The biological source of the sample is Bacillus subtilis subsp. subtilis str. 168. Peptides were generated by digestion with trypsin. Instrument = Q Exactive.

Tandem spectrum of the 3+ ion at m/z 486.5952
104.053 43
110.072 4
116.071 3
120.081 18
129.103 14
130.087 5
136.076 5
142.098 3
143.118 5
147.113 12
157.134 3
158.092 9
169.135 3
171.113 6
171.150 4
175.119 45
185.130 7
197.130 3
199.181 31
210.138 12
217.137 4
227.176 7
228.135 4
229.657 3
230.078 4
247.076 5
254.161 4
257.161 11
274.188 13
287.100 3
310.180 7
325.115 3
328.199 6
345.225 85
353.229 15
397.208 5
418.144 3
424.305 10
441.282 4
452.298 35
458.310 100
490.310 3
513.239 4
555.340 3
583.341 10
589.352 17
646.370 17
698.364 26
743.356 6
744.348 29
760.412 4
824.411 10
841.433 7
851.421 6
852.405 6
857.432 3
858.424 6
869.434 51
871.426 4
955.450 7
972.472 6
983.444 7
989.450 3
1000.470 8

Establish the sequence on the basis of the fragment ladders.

The precursor has m/z 486.5952 and charge 3+, which gives a neutral mass of 1456.764 Da.

For the y series, read from the C-terminus and start from water plus a proton (19.018):
y1 175.119: +156.101 = R
y2 274.188: +99.069 = V
y3 345.225: +71.037 = A
y4 458.310: +113.085 = L/I
y5 589.352: +131.042 = M
y6 646.370: +57.018 = G
y7 760.412: +114.042 = N
Whole peptide (MH+) minus the last y ion: 697.36 = a gap (residues unknown)

b ions in order from the N-terminus, measured from a proton (1.007):
b2 254.161: +253.154 = a gap that fits P + R (order open)
b3 353.229: +99.068 = V
b4 452.298: +99.069 = V
b5 583.341: +131.043 = M
b6 698.364: +115.023 = D
b8 869.434: +171.070 = a gap that fits G + N (order open)
b9 1000.470: +131.036 = M

Combined: <253.154>VVMDNGMLAVR. These steps give only the mass of each gap. Each L may be isoleucine.

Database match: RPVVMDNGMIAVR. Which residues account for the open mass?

253.154 Da is RP, whose residues add up to 253.154.
The whole peptide comes to 1456.764 Da, against 1456.764 measured.

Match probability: 99%
Peak annotations:
* 104.05 = imm M
* 143.12 = int(AV-CO)
* 157.13 = int(IA-CO)
* 158.09 = y1-NH3
* 169.14 = int(PV-CO)
* 171.11 = int(AV)
* 175.12 = y1
* 185.13 = int(IA)
* 197.13 = int(PV)
* 229.66 = y4^2
* 230.08 = int(DN)
* 247.08 = int(MD)
* 254.16 = b2
* 257.16 = y2-NH3
* 274.19 = y2
* 287.10 = int(DNG)
* 328.20 = y3-NH3
* 345.23 = y3
* 353.23 = b3
* 424.31 = a4
* 441.28 = y4-NH3
* 452.30 = b4
* 458.31 = y4
* 555.34 = a5
* 583.34 = b5
* 589.35 = y5
* 646.37 = y6
* 698.36 = b6
* 760.41 = y7
* 841.43 = a8
* 851.42 = b8-H2O
* 852.41 = b8-NH3
* 857.43 = y8-H2O
* 858.42 = y8-NH3
* 869.43 = b8
* 972.47 = a9
* 983.44 = b9-NH3
* 989.45 = y9-NH3
* 1000.47 = b9